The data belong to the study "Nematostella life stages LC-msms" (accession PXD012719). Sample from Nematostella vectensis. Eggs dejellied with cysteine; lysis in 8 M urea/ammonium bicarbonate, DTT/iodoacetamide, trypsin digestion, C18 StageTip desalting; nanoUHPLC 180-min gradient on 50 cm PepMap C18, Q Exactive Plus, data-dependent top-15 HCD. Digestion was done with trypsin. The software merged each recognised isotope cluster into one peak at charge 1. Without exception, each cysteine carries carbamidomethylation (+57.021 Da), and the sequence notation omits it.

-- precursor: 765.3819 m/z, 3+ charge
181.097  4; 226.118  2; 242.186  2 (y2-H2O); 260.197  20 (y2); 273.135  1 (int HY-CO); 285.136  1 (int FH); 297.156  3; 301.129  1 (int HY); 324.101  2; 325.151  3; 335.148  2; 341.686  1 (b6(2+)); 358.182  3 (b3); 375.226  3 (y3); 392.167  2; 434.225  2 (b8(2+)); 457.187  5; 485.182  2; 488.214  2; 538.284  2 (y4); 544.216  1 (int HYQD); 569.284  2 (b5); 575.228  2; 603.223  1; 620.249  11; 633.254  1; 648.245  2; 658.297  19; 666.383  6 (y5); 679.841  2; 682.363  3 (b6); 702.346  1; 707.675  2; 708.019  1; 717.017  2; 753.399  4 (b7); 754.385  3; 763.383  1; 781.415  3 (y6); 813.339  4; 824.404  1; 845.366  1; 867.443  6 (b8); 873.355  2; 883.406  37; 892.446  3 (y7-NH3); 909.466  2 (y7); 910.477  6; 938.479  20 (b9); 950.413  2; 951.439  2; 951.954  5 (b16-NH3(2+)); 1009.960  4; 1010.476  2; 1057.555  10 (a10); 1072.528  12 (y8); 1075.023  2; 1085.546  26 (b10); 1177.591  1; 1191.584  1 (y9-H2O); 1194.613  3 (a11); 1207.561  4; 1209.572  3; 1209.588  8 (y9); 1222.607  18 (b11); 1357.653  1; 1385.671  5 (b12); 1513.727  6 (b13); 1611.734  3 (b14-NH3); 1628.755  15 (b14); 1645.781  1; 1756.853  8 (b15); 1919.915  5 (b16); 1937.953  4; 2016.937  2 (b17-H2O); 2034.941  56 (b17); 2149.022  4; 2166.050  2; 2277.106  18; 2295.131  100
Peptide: NSRPNIANAFHYQDKYDLK
Confidence: almost certain, 99%
Monoisotopic mass: 2293.1240 Da
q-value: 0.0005
Source protein: Protein DD3-3 (NEMVEDRAFT_v1g100529, A7S197)
Location: 317-335
Measured neutral mass: 2293.124 Da